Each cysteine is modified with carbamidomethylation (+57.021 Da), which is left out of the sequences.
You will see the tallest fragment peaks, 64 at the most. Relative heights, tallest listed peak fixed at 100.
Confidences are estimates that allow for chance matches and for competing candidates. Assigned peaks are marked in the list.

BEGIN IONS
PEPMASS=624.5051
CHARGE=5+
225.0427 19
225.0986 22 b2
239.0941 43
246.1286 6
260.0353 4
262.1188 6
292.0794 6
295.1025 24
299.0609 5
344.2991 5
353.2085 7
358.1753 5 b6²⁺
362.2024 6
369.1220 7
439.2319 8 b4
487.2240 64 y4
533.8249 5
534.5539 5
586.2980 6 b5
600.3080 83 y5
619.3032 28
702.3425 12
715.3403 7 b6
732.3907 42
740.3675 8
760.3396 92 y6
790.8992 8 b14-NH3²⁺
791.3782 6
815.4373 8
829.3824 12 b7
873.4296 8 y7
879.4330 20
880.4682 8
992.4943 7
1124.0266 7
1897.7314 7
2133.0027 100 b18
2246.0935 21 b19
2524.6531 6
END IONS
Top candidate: HSTIFENLANKADRDQYELLCLD[Dehydrated]NTR - 0.25; else HSTIFENLANKADRDQYELLCLDNT[Dehydrated]R - 0.15; else something else - 0.60
Neutral mass: 3117.489 Da

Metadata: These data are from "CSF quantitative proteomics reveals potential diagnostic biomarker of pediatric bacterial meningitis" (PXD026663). Biological source: Homo sapiens. Recorded for this sample: material: cerebrospinal fluid. The proteins underwent trypsin digestion. Analysis was carried out on Q Exactive. The peak lists were processed by MaxQuant, which moves fragments of known charge to their 1+ m/z.